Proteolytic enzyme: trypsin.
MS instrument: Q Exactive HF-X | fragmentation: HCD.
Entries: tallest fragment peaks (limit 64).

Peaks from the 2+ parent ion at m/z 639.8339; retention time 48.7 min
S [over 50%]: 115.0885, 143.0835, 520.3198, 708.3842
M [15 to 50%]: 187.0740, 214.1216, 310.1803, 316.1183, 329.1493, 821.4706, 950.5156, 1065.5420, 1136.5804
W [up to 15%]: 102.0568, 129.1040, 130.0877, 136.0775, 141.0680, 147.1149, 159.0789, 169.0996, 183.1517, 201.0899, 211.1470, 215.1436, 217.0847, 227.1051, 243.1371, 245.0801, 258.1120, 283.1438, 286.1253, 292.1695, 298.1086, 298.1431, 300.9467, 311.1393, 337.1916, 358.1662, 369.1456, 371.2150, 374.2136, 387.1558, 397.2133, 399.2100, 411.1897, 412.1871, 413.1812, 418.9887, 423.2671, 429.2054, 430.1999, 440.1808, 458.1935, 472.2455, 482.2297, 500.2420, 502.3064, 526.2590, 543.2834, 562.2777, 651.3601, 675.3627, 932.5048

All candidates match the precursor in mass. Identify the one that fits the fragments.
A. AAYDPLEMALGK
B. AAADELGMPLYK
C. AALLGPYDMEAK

Choose B, AAADELGMPLYK. Per candidate, the matched b and y ions number 3 for A, 14 for B and 3 for C.

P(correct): 99%
Interpreted peaks:
147.1149  y1
310.1803  y2
423.2671  y3
520.3198  y4
651.3601  y5
708.3842  y6
821.4706  y7
950.5156  y8
1065.5420  y9
1136.5804  y10
143.0835  b2
214.1216  b3
329.1493  b4
458.1935  b5
129.1040  y1-18
130.0877  y1-17
292.1695  y2-18
502.3064  y4-18
932.5048  y8-18
311.1393  b4-18
440.1808  b5-18
115.0885  a2
430.1999  a5
159.0789  internal AD-28
183.1517  internal PL-28
187.0740  internal AD
211.1470  internal PL
215.1436  internal EL-28
217.0847  internal DE-28
243.1371  internal EL
245.0801  internal DE
258.1120  internal AAD
286.1253  internal GMP
298.1086  internal ADE-18
316.1183  internal ADE
358.1662  internal DEL
374.2136  internal PLY
387.1558  internal AADE
399.2100  internal LGMP
429.2054  internal ADEL
102.0568  immonium E
136.0775  immonium Y